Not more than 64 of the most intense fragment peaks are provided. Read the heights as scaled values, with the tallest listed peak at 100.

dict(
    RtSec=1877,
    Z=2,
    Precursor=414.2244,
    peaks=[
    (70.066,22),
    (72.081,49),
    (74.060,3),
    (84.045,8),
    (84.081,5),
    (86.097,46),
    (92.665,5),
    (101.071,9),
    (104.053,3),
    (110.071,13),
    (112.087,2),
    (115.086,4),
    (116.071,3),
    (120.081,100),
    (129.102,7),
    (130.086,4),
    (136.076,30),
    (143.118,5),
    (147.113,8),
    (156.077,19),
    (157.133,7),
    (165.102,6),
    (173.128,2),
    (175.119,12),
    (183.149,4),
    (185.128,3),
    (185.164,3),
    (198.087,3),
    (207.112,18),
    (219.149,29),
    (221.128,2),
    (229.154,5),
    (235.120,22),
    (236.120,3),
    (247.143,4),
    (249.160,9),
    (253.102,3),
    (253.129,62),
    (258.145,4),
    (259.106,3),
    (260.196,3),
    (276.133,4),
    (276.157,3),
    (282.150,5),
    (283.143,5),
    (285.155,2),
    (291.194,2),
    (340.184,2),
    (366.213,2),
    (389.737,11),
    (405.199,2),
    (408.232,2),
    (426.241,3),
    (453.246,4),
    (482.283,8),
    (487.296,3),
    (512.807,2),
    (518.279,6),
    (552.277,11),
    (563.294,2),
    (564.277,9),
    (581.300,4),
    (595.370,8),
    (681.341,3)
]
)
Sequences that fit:
1. VFQSLPH (confident)
Modified residues: none
Theoretical neutral mass: 826.4337 Da
Bonds covered: 5 of 6
From protein: Cystatin-B (CSTB, P04080)
Location: 69-75
Protein's organism: Homo sapiens
Neutral mass: 826.434 Da
Termini: one end was not made by the enzyme
Residues the ladder does not order: V1-F2
Marked peaks: {"70.066": "Imm-P", "72.081": "Imm-V", "84.045": "Imm-Q-NH3", "86.097": "Imm-L/I", "101.071": "Imm-Q", "110.071": "Imm-H", "120.081": "Imm-F", "156.077": "y1", "219.149": "a2", "235.120": "y2-H2O", "247.143": "b2", "253.129": "y2", "276.133": "internal-FQ", "282.150": "y5-H2O^2+", "366.213": "y3", "453.246": "y4", "563.294": "y5-H2O", "564.277": "y5-NH3", "581.300": "y5"}

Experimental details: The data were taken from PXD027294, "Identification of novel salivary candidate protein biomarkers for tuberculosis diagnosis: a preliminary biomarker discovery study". The analysed material came from Homo sapiens. Sample conditions: material: saliva. Peptides were produced with trypsin as the protease. The instrument in this experiment was Q Exactive; ions were fragmented by HCD.